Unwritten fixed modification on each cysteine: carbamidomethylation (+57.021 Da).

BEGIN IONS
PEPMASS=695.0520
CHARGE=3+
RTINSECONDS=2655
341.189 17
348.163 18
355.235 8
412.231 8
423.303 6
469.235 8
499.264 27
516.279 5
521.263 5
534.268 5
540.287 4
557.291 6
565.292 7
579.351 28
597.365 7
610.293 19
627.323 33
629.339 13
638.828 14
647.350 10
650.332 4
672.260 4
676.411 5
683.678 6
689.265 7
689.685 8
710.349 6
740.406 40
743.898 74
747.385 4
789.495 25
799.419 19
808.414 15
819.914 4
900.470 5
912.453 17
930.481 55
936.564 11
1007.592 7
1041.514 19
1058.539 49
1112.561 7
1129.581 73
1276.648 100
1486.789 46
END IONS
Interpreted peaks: y3 (341.189); b3 (355.235); y4 (412.231); y5 (499.264); y9-NH3++ (521.263); y10++ (565.292); b5-H2O (579.351); b5 (597.365); y6-NH3 (610.293); y6 (627.323); y11++ (638.828); b6-H2O (676.411); y7 (740.406); y13++ (743.898); int. PIFAQW[+3.9949] (747.385); b7-H2O (789.495); y14-H2O++ (799.419); y14++ (808.414); y8 (930.481); b8-H2O (936.564); b9-H2O (1007.592); y9-NH3 (1041.514); y9 (1058.539); y10-NH3 (1112.561); y10 (1129.581); y11 (1276.648); y13 (1486.789)
Proposed sequence: QILIEPIFAQW[+3.9949]IQSAHGK
Conf.: strong, 90%
Close rivals: none found
Modifications: oxidation to kynurenine on W11; Theoretical neutral mass: 2082.1262 Da; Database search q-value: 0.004; Observed mass: 2082.134 Da; Order not fixed by the main ion series: Q1-L3, P6-I7, H16-K18

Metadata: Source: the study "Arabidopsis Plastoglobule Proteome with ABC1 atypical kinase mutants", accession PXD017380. Sample source (organism): Arabidopsis thaliana. Cleavage enzyme: trypsin. MS used: Q Exactive.